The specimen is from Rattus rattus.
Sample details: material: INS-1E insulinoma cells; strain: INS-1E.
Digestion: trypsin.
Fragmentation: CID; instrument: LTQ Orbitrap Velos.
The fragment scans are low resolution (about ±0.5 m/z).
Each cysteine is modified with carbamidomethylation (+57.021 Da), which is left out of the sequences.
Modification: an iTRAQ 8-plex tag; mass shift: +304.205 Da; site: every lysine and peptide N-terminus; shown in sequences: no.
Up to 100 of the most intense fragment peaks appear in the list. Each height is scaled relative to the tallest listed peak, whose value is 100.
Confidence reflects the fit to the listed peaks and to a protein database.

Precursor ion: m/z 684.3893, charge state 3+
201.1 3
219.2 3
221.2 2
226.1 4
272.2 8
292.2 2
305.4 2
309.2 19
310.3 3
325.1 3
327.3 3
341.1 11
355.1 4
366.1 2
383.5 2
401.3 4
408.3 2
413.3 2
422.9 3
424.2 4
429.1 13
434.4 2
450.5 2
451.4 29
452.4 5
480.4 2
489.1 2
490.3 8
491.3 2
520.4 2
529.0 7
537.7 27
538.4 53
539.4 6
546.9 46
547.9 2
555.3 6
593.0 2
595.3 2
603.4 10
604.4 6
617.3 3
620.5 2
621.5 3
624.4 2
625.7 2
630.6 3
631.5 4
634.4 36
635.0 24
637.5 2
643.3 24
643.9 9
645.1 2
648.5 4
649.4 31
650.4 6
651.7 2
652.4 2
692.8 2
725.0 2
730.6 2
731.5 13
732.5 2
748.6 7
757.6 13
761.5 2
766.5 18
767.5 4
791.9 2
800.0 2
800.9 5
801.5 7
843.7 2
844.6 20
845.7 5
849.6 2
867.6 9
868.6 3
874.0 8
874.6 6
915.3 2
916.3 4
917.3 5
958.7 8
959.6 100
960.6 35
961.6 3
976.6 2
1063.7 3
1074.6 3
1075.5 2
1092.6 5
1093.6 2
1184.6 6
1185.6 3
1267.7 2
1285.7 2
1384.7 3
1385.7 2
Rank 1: GQIQLDPQTVESK
Match confidence: 99%
Alternatives: none in contention
Formula: C75[13C]14H151N23[15N]2O29
Calculated monoisotopic mass: 2050.1520 Da
Precursor mass error: -2.9 ppm
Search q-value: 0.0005
Marked peaks:
451.4  y1 +K
538.4  y2 +S
766.5  y4 +VE
867.6  y5 +T
1092.6  y7 +PQ
546.9  y7++
725.0  y10++ +QLD
490.3  b2 +GQ
603.4  b3 +I
731.5  b4 +Q
844.6  b5 +L
959.6  b6 +D
480.4  b6++
529.0  b7++ +P
1184.6  b8 +Q
593.0  b8++
643.3  b9++ +T
1384.7  b10 +V
757.6  b11++ +E
649.4  y3-H2O
634.4  b9-H2O++
452.4  y1 isotope
491.3  b2 isotope
539.4  y2 isotope
732.5  b4 isotope
767.5  y4 isotope
868.6  y5 isotope
960.6  b6 isotope
1093.6  y7 isotope
1185.6  b8 isotope
1385.7  b10 isotope